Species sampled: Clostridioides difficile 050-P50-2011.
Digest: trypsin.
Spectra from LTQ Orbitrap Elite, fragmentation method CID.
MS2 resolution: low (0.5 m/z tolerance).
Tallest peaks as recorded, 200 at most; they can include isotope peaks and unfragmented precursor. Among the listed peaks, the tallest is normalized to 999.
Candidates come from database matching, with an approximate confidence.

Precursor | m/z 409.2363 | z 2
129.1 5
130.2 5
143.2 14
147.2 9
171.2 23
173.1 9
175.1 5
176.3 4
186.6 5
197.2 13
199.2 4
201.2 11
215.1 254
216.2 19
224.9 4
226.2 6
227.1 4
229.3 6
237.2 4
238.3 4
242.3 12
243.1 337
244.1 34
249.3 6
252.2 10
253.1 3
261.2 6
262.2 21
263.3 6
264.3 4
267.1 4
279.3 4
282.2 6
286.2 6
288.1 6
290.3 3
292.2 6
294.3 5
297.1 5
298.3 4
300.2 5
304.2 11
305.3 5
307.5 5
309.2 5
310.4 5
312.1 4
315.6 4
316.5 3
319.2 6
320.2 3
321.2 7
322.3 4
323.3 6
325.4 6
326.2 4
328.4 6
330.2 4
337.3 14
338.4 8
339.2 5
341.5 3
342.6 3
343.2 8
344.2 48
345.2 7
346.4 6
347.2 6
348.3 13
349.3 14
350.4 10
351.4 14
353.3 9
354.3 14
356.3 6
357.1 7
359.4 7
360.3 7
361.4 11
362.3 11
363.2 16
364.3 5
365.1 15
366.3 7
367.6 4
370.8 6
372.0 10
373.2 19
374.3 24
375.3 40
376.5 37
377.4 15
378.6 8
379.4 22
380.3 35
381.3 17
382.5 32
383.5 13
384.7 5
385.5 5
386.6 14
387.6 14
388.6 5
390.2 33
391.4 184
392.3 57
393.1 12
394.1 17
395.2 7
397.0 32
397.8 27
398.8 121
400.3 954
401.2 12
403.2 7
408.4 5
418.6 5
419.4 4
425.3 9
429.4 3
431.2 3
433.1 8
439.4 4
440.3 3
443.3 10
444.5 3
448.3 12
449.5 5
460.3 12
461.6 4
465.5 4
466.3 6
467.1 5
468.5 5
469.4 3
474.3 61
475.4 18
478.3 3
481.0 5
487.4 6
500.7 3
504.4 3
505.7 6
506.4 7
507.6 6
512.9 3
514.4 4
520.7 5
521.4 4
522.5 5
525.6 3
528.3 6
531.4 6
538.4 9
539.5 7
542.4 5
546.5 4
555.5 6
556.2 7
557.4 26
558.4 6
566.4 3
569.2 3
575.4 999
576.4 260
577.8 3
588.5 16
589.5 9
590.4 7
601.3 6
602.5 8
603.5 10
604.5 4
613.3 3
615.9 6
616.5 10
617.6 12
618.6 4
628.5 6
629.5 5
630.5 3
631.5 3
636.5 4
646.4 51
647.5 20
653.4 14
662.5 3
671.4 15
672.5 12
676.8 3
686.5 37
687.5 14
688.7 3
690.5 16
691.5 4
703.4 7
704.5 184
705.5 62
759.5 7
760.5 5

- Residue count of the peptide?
  It contains 7 residues.

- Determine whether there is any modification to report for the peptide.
  No, there is none to report.

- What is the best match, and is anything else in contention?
  IETVLDK
P(correct): 0.99

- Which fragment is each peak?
  215.1 a2; 243.1 b2; 262.2 y2; 344.2 b3; 375.3 y3; 400.3 precursor-H2O++; 474.3 y4; 475.4 y4 13C; 557.4 y5-H2O; 558.4 y5-H2O 13C; 575.4 y5; 576.4 y5 13C; 686.5 y6-H2O; 687.5 y6-H2O 13C; 704.5 y6; 705.5 y6 13C

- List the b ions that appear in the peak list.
  b2 and b3.

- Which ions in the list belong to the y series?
  y2, y3, y4, y5 and y6.